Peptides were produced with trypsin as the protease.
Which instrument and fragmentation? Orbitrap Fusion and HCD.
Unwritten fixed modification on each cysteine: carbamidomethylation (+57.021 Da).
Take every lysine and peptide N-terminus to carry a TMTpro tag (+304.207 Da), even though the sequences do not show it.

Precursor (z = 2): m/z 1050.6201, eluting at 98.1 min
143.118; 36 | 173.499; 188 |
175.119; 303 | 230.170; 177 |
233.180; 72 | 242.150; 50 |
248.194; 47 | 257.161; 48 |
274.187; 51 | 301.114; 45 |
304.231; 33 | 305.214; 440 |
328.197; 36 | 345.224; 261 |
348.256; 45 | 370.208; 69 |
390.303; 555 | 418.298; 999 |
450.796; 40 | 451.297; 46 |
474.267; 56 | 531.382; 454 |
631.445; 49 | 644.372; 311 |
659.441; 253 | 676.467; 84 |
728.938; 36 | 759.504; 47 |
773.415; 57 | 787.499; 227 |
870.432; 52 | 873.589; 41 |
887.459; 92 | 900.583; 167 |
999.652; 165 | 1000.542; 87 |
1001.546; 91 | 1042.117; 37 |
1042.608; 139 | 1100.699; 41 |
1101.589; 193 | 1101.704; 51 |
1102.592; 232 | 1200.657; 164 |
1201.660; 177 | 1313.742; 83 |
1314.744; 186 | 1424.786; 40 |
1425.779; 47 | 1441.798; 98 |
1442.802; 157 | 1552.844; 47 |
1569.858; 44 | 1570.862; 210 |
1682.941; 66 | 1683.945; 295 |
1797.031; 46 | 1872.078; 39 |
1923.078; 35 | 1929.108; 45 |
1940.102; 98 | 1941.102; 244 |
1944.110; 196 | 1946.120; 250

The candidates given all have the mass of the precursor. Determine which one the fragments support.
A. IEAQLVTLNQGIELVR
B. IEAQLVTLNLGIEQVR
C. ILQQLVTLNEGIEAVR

Which one? C, ILQQLVTLNEGIEAVR. b and y ions with a match: 4 for A, 5 for B and 21 for C.

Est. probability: 0.99
Labelled peaks: y_1 (175.119); y_2 (274.187); y_3 (345.224); y_4 (474.267); y_6 (644.372); y_7 (773.415); y_8 (887.459); y_9 (1000.542); y_10 (1101.589); y_11 (1200.657); y_12 (1313.742); y_13 (1441.798); y_14 (1569.858); y_15 (1682.941); b_1 (418.298); b_2 (531.382); b_3 (659.441); b_4 (787.499); b_5 (900.583); b_6 (999.652); b_7 (1100.699); y_2-NH3 (257.161); y_3-NH3 (328.197); y_8-NH3 (870.432); y_13-NH3 (1424.786); y_14-NH3 (1552.844); a_1 (390.303); a_3 (631.445); a_4 (759.504); precursor-NH3++ (1042.117); internal LQ (242.150); internal NEG (301.114); internal LQQ (370.208); cleaved tag (305.214); y_9 iso1 (1001.546); b_7 iso1 (1101.704); y_10 iso1 (1102.592); y_11 iso1 (1201.660); y_13-NH3 iso1 (1425.779); y_13 iso1 (1442.802)